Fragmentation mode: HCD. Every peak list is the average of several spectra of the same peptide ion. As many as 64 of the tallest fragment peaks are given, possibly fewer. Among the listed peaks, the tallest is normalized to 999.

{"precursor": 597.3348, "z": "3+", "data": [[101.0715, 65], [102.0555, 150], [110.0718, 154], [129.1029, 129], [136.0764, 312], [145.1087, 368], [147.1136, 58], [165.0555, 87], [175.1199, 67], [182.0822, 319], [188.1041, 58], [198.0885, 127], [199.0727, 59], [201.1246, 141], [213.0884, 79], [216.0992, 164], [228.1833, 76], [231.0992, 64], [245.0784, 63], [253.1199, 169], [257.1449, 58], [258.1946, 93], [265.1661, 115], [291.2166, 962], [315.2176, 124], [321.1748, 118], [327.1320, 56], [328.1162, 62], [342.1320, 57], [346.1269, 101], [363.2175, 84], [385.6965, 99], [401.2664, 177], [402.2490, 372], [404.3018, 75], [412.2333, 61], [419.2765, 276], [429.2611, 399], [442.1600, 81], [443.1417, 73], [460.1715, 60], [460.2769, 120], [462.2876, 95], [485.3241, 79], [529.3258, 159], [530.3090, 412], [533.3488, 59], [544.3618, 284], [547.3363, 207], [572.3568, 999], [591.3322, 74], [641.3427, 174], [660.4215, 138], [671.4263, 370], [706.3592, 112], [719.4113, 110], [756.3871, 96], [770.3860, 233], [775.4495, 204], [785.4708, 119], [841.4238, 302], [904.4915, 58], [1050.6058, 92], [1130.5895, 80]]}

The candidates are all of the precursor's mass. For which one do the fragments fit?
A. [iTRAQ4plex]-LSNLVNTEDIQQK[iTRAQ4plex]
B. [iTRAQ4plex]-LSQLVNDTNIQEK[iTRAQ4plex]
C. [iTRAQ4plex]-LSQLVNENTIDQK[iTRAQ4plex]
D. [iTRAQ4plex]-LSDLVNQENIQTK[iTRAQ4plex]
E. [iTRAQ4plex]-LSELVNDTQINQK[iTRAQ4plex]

Option A: [iTRAQ4plex]-LSNLVNTEDIQQK[iTRAQ4plex]. Ion types: b and y; matched: 11 for A, 3 for B, 3 for C, 2 for D and 3 for E.

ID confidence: very strong
Ions assigned:
ion	m/z
imm(Q)	101.0715
imm(E)	102.0555
cleaved tag	145.1087
internal-NT-CO	188.1041
internal-NT-H2O	198.0885
internal-TE-H2O	213.0884
internal-NT	216.0992
internal-TE	231.0992
internal-ED	245.0784
b1	258.1946
y1	291.2166
internal-TED-H2O	328.1162
internal-TED	346.1269
y2-H2O	401.2664
y2-NH3	402.2490
y2	419.2765
internal-NTED	460.1715
y3-H2O	529.3258
y3-NH3	530.3090
a4	544.3618
y3	547.3363
b4	572.3568
prec-H2O³⁺	591.3322
y4	660.4215
b5	671.4263
y5	775.4495
b6	785.4708
y6	904.4915
b9	1130.5895